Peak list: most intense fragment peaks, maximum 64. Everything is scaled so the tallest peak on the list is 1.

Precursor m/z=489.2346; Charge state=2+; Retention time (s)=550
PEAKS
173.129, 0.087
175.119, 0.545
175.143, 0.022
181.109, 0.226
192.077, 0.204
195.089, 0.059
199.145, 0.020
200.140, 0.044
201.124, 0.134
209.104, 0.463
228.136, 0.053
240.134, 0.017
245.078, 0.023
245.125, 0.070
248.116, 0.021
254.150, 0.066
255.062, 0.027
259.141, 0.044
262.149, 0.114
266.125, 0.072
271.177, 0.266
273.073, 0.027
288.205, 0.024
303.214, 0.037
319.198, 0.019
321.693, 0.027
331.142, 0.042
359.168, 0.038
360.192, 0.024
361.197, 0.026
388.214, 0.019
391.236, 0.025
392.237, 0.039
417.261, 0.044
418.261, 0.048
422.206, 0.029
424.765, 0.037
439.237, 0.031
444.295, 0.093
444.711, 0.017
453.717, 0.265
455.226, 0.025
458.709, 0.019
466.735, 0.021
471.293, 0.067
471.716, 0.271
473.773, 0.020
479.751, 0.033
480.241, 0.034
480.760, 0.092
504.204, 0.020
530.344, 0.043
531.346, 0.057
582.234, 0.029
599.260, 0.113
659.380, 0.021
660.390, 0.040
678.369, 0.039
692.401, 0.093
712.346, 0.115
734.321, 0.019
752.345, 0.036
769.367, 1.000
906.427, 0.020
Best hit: AHGLC(+57.02)YTR (99%)
PTMs: carbamidomethylation on C5
Calculated mass: 976.4549 Da
Mass error: -0.2 ppm
Bond coverage: 5 of 7
Stretches of unproven order: C5-T7
Identified fragments:
  175.119 y1
  181.109 a2
  195.089 int. HG
  209.104 b2
  248.116 b3-H2O
  259.141 y2-NH3
  266.125 b3
  331.142 int. GLC(+57.02)
  361.197 b4-H2O
  422.206 y3-NH3
  444.711 y7-H2O^2+
  453.717 y7^2+
  582.234 y4-NH3
  599.260 y4
  712.346 y5
  752.345 y6-NH3
  769.367 y6
  906.427 y7

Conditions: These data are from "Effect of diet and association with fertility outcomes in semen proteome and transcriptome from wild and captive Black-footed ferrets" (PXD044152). The sample was sourced from Mustela nigripes. Semen from wild and captive black-footed ferrets kept on different diets (wild prairie dog diet, control horsemeat diet, vitamin E supplemented diet, carcass diet) was profiled by proteomics and transcriptomics to explore links between diet, captivity and fertility. For proteomics, semen from animals of the same diet group was pooled because protein amounts were small. Experimental condition: material: semen (pooled by diet group); method: C18 nanoLC 60 min, Orbitrap Exploris 480, data-dependent acquisition. Proteins were digested with trypsin.